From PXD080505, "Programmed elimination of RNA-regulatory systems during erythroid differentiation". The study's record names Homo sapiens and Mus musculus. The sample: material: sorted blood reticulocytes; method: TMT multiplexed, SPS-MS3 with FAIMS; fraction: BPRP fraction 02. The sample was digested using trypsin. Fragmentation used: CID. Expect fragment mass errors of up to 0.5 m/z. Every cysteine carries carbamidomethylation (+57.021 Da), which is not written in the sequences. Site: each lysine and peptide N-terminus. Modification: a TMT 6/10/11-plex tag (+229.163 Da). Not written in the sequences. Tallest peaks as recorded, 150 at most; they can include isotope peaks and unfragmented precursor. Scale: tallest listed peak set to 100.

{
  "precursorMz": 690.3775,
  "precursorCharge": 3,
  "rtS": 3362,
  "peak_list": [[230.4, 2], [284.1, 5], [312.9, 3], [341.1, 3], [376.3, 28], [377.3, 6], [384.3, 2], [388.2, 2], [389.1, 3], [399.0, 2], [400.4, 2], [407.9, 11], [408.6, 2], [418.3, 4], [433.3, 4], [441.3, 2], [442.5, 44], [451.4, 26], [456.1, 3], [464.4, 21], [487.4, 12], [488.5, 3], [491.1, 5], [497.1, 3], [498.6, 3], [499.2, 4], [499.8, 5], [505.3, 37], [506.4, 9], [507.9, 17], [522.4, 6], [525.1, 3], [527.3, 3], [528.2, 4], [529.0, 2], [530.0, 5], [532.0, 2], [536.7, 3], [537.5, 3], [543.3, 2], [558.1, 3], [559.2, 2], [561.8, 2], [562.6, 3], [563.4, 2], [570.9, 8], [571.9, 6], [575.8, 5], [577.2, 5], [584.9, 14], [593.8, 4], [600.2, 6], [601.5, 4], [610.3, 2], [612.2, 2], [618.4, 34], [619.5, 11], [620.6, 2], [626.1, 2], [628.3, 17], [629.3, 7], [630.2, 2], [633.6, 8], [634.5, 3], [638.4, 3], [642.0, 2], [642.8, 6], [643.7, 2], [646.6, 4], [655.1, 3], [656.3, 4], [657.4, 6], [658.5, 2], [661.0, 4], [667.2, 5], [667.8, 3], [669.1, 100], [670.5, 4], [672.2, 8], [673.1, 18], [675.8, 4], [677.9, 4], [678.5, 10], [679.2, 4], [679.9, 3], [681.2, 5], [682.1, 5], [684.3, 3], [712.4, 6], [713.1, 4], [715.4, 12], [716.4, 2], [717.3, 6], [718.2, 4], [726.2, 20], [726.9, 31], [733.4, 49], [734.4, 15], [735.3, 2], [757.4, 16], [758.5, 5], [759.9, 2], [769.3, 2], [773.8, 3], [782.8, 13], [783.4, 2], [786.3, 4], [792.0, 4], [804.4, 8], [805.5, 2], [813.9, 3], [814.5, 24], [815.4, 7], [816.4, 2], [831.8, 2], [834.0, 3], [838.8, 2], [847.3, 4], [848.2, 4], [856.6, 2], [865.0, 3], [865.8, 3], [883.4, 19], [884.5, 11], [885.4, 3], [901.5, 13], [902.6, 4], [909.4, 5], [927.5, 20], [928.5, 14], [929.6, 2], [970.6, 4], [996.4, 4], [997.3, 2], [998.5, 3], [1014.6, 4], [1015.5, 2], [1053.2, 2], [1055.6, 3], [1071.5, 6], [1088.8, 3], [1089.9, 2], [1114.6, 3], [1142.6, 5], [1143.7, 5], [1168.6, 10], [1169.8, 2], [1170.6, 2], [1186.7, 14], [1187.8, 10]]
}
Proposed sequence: TSPIEGLSGN[Ammonia-loss]PADLEK - moderate
Observed mass: 2068.111 Da
Fragment assignments:
y1	376.3
y1 iso1	377.3
b6++	407.9
b2	418.3
y6++	451.4
b7++	464.4
a3 or y2-H2O	487.4
y2	505.3
y2 iso1	506.4
b8++	507.9
b10++	584.9
y3	618.4
y3 iso1	619.5
y10++ or b4	628.3
b12++	669.1
y4-H2O	715.4
b13++	726.9
y4	733.4
y4 iso1	734.4
b5	757.4
b5 iso1	758.5
b14++	782.8
y5	804.4
y5 iso1	805.5
b6	814.5
b6 iso1	815.4
y6-H2O	883.4
y6	901.5
y6 iso1	902.6
b7	927.5
b7 iso1	928.5
y7	998.5
b8	1014.6
b8 iso1	1015.5
y8	1055.6
b9	1071.5
y9	1142.6
b10	1168.6
b10 iso1	1169.8